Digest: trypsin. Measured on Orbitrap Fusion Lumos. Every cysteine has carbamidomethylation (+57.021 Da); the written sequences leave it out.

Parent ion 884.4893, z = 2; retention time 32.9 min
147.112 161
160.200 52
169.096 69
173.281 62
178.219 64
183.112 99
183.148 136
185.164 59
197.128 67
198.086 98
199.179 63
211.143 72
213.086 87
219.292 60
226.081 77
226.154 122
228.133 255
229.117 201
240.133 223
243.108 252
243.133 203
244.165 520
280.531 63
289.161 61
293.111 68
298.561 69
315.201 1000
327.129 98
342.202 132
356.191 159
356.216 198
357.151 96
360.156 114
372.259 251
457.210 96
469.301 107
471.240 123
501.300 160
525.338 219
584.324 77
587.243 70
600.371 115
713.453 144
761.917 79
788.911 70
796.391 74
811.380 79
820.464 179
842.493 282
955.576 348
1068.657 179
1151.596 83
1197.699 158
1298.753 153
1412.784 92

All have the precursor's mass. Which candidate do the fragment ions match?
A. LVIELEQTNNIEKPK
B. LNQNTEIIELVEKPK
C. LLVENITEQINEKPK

Choose B, LNQNTEIIELVEKPK.

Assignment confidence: 99%
Interpreted peaks: 147.112 is y1, 226.154 is y2-H2O, 228.133 is b2, 244.165 is y2, 342.202 is internal ELV, 356.191 is b3, 356.216 is internal EII, 357.151 is internal NQN, 372.259 is y3, 469.301 is internal IIEL, 471.240 is internal ELVE, 501.300 is y4, 600.371 is y5, 713.453 is y6, 761.917 is y13-H2O++, 842.493 is y7, 955.576 is y8, 1068.657 is y9, 1151.596 is b10-NH3, 1197.699 is y10, 1298.753 is y11, 1412.784 is y12